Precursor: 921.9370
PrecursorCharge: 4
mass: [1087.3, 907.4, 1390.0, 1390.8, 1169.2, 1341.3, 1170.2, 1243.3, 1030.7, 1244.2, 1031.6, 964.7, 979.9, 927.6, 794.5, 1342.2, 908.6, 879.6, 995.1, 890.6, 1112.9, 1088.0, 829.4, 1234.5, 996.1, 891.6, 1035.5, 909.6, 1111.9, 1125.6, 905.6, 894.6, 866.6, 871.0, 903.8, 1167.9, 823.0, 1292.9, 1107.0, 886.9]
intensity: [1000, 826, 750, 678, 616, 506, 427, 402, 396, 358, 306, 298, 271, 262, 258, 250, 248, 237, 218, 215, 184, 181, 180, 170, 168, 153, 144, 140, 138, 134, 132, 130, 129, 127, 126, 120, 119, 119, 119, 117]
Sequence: ALQNPAAQLPPVFDYAC[Carbamidomethyl]ALYFEEFHNMRDEK (probable)
Chemical formula: C167H242N42O49S2
Bonds covered: 8 of 30
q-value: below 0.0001
Residues the ladder does not order: A1-Q8, F13-D14, C17-K31
Peak annotations: 794.5 -> b8, 879.6 -> y13++ or a9, 890.6 -> b9-NH3, 891.6 -> b9-NH3 13C, 894.6 -> y21+++, 907.4 -> b9, 908.6 -> b9 13C, 964.7 -> b18++ or y23+++, 995.1 -> y15++, 1030.7 -> y16++, 1111.9 -> y17++, 1243.3 -> y19++, 1292.9 -> y20++, 1341.3 -> y21++, 1390.0 -> y22++

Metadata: Sample source (organism): Magallana gigas. Conditions of this sample: material: gill mitochondria; extract: phosphoprotein-enriched mitochondrial proteins. Protease used: trypsin. Low-resolution MS/MS; allow 0.5 m/z on fragment masses.